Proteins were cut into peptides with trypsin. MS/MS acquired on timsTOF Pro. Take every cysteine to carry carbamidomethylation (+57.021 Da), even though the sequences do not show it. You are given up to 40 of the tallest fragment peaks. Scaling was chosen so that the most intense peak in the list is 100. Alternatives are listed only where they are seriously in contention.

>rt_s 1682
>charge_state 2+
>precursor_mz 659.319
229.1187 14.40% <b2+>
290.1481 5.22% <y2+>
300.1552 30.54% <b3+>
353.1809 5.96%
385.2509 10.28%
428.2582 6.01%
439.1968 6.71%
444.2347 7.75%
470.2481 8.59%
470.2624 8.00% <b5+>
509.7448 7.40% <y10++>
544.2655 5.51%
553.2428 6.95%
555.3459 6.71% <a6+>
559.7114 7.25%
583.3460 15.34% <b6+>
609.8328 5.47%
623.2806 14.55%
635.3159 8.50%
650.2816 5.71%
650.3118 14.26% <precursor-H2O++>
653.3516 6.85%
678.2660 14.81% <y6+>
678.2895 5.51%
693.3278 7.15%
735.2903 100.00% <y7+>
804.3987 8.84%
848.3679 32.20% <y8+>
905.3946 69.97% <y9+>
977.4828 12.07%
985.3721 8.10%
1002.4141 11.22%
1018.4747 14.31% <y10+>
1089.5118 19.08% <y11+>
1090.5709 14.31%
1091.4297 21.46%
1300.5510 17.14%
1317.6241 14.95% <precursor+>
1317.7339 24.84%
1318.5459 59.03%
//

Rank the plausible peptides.
VEALGLGGSEDDR (secure)